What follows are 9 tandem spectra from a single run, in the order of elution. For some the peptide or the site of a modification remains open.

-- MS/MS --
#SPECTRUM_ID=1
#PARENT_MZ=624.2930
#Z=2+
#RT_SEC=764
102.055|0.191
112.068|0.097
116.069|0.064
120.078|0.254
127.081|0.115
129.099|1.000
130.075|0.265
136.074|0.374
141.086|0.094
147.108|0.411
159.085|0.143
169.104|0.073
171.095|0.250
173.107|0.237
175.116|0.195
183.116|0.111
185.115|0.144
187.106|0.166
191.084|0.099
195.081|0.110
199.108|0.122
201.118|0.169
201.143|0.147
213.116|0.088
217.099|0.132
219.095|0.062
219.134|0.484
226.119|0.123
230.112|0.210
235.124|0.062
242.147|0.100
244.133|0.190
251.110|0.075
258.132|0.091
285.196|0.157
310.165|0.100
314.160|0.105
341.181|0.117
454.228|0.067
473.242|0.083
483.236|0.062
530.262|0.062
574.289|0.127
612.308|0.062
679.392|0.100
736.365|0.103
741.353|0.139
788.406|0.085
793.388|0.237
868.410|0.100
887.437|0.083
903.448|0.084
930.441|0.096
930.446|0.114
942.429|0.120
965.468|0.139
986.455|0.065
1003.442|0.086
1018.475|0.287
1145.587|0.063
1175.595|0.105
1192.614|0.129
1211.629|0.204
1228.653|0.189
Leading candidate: TQDDTLTYYK
Conf.: highly likely
Residues whose order the peaks leave open: T1-Q2, D4-L6, Y8-K10
Peak annotations: y3 at 473.242; y4 at 574.289; y7 at 903.448; y8 at 1018.475; b2 at 230.112; Y immonium at 136.074

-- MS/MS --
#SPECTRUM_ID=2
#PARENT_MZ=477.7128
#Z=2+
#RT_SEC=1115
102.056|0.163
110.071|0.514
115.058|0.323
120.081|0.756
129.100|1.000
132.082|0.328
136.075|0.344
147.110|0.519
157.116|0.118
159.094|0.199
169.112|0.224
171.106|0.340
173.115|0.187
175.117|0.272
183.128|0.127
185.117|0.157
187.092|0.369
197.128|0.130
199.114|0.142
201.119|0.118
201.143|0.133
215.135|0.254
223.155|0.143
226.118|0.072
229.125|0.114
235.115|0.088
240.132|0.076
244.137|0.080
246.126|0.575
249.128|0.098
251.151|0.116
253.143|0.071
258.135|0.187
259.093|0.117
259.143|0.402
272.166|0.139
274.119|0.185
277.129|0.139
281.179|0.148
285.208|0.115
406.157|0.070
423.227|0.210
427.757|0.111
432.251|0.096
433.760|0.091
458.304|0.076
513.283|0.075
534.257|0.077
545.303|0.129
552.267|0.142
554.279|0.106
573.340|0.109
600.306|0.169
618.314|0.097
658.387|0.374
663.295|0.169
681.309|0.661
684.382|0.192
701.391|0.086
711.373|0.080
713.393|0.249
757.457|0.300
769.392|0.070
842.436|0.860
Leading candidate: SWEEFEK
Conf.: more likely than not
Peak annotations: y3 at 423.227; y4 at 552.267; y5 at 681.309; b2 at 274.119; y4-H2O at 534.257; y5-H2O at 663.295; a2 at 246.126; E immonium at 102.056; F immonium at 120.081; W immonium at 159.094

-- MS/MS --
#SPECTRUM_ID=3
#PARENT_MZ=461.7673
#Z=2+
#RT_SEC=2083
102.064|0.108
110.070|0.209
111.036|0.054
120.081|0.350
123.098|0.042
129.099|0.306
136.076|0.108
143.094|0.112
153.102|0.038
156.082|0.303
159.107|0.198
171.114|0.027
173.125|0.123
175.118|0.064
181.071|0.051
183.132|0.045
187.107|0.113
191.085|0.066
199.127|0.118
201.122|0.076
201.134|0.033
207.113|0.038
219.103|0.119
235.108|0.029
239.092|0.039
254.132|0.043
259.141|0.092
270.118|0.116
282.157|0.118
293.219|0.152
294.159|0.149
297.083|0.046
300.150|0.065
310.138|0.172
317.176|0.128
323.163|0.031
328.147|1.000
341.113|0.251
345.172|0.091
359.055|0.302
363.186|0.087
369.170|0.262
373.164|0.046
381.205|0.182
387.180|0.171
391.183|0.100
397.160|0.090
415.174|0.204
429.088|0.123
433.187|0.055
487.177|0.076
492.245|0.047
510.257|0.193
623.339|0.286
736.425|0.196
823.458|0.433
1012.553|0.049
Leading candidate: VSIIESFK
Conf.: more likely than not
Peak annotations: y4 at 510.257; y5 at 623.339; y6 at 736.425; y7 at 823.458; b2 at 187.107; y4-H2O at 492.245; F immonium at 120.081

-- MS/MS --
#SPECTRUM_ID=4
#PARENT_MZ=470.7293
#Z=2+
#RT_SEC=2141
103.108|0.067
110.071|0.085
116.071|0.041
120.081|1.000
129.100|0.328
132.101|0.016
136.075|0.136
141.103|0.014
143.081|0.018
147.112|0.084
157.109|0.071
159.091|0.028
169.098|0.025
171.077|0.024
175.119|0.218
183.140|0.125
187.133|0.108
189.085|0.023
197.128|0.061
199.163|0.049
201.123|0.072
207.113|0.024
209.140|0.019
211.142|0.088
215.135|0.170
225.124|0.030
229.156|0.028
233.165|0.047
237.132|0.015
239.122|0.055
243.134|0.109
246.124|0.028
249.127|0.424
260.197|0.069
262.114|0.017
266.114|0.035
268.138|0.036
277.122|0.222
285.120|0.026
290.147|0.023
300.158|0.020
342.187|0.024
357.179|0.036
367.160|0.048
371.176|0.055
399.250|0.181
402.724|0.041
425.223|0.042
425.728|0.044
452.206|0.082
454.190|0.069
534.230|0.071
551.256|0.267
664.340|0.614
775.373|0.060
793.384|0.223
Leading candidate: FEINFDR
Conf.: highly likely
Residues whose order the peaks leave open: N4-F5
Peak annotations: y1 at 175.119; y2 at 290.147; y4 at 551.256; y5 at 664.340; y6 at 793.384; b2 at 277.122; y1-H2O at 157.109; y4-NH3 at 534.230; y6-H2O at 775.373; a2 at 249.127; internal EI-H2O at 225.124; internal EI at 243.134; internal EIN at 357.179; F immonium at 120.081

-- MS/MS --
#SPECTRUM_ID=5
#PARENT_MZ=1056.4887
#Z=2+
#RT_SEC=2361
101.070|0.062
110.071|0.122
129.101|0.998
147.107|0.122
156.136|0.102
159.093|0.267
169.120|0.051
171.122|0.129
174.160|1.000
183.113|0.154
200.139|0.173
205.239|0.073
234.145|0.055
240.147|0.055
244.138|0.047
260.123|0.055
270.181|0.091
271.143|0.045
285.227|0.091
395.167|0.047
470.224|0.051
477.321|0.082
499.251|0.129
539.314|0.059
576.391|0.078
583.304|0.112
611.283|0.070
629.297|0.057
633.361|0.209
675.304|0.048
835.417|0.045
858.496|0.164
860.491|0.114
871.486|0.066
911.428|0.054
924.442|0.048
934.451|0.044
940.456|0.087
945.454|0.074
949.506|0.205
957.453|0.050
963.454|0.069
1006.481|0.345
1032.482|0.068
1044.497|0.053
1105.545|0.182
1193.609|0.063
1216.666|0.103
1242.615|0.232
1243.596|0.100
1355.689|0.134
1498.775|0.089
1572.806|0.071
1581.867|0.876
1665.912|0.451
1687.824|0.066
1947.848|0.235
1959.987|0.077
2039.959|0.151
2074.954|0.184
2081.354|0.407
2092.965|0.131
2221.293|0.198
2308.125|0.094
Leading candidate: none found

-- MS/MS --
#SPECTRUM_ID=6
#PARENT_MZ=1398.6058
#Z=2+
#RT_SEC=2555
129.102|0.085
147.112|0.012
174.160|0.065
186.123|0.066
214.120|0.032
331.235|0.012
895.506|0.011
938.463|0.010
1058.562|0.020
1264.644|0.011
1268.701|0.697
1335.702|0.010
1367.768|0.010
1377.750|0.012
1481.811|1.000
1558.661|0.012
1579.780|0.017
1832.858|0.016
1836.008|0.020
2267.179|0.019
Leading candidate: not identified

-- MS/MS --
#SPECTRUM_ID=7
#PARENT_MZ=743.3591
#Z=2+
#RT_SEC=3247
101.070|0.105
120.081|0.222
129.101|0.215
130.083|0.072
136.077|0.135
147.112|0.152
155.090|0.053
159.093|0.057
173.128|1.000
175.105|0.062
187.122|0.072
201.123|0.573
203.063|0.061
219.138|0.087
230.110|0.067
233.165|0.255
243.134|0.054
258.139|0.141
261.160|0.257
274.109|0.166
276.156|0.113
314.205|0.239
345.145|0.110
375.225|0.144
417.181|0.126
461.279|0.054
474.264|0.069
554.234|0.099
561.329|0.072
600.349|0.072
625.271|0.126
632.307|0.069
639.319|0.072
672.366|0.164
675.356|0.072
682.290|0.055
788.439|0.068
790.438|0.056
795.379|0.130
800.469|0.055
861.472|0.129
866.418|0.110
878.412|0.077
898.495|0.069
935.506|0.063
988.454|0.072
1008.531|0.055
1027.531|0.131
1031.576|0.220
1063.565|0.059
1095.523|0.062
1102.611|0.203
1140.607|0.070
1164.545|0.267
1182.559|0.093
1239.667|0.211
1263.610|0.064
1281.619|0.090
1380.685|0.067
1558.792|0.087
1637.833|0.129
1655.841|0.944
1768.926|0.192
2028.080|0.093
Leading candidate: none found

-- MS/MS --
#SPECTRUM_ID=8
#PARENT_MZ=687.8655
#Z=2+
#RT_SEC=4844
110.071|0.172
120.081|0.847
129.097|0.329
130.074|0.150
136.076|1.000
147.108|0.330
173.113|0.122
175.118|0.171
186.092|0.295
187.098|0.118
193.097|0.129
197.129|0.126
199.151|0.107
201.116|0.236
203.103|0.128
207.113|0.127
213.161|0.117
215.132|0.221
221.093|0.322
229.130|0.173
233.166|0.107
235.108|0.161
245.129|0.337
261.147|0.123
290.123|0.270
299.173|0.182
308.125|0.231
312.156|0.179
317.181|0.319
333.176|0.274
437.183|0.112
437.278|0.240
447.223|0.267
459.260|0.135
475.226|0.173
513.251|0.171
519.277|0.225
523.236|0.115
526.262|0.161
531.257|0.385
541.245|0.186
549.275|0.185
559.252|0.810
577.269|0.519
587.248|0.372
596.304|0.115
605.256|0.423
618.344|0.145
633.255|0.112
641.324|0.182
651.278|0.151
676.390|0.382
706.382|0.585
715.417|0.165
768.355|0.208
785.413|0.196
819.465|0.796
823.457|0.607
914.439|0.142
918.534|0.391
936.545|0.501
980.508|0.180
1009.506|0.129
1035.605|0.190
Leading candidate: none found

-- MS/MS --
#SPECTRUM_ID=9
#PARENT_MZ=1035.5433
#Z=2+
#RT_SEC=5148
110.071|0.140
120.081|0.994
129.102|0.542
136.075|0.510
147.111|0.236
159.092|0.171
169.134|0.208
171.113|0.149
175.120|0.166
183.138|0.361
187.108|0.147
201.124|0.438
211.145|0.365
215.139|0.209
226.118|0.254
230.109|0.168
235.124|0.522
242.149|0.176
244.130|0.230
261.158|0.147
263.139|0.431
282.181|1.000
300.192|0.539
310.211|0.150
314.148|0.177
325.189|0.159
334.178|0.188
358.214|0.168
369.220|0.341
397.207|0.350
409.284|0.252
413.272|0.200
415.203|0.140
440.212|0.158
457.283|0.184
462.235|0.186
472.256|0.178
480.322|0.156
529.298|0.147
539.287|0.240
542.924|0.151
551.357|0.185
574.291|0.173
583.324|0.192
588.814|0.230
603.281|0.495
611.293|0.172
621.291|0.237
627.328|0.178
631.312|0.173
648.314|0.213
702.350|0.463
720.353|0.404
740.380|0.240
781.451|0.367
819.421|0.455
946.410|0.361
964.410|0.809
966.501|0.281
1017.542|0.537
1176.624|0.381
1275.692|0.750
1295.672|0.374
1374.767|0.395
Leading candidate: VYADATVVFPLVVAATFASE
Conf.: highly likely
Residues whose order the peaks leave open: V1-Y2, D4-T6, P10-L11, A14-E20
Peak annotations: b2 at 263.139; b3 at 334.178; b6 at 621.291; b7 at 720.353; b8 at 819.421; b9 at 966.501; b11 at 1176.624; b12 at 1275.692; b13 at 1374.767; b6-H2O at 603.281; b7-H2O at 702.350; internal AAT-H2O at 226.118; internal VAA at 242.149; internal AAT at 244.130; internal TVV-H2O at 282.181; internal TVV at 300.192; internal PLV at 310.211; internal FPL at 358.214; internal VFPL at 457.283; internal PLVVA at 480.322; internal PLVVAA at 551.357; F immonium at 120.081; Y immonium at 136.075

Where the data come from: The sample was digested using trypsin.